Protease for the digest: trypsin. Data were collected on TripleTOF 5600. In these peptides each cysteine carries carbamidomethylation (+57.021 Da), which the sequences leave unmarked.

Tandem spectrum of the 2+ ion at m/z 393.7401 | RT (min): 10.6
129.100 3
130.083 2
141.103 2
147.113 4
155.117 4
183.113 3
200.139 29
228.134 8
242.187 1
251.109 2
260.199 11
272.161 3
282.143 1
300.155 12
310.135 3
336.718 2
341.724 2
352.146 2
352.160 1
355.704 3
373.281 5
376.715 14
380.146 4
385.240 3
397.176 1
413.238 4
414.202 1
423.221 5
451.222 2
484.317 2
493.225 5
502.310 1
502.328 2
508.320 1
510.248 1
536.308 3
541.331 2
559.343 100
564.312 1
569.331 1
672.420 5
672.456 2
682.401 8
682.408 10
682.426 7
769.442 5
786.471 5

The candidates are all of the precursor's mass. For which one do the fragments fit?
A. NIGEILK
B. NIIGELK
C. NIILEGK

Option A, NIGEILK.

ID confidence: firm
Fragment matches:
y1+	147.113
a2+	200.139
b2+	228.134
y2-H2O+	242.187
y2+	260.199
int. IGE-H2O	282.143
int. IGE	300.155
y6++	336.718
y3+	373.281
b4-NH3+	397.176
int. IGEI	413.238
b4+	414.202
y4-H2O+	484.317
y4+	502.328
b5-NH3+	510.248
y5-H2O+	541.331
y5+	559.343
y6+	672.420
precursor+	786.471